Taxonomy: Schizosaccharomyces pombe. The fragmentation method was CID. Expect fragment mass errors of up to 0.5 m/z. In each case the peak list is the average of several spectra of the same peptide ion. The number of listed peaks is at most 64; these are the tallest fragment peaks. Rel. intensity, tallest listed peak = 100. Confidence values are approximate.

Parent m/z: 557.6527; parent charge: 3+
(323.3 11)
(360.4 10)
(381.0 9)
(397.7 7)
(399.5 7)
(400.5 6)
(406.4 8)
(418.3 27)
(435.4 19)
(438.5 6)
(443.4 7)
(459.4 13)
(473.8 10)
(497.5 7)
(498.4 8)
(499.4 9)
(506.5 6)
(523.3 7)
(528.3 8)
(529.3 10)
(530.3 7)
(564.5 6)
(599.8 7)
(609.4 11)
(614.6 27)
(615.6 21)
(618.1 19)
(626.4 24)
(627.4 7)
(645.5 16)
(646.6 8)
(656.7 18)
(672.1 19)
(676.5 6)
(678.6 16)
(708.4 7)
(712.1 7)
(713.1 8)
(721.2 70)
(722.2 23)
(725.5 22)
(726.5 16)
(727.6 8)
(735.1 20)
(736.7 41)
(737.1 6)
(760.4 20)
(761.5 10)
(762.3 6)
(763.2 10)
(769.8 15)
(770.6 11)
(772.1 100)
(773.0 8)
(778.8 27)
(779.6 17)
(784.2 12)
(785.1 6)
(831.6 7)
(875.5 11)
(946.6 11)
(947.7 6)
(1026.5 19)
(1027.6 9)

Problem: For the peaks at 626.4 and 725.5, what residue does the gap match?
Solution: The spacing of 99.1 matches valine (V), whose residue mass is 99.1.

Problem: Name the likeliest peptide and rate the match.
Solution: KAELIAVADDVSVGRK
Posterior probability: 99%

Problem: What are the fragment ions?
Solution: 360.4 (y3), 459.4 (y4), 645.5 (y6), 323.3 (y6(2+)), 760.4 (y7), 381.0 (y7(2+)), 875.5 (y8), 438.5 (y8(2+)), 946.6 (y9), 473.8 (y9(2+)), 523.3 (y10(2+)), 672.1 (y13(2+)), 736.7 (y14(2+)), 772.1 (y15(2+)), 626.4 (b6), 725.5 (b7), 1026.5 (b10), 656.7 (b13(2+)), 528.3 (y5-18), 529.3 (y5-17), 609.4 (b6-17), 708.4 (b7-17), 763.2 (b15(2+) or y15-18(2+)), 646.6 (y6 isotope), 761.5 (y7 isotope), 947.7 (y9 isotope), 1027.6 (b10 isotope)

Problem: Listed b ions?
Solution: b6, b7, b10 and b13.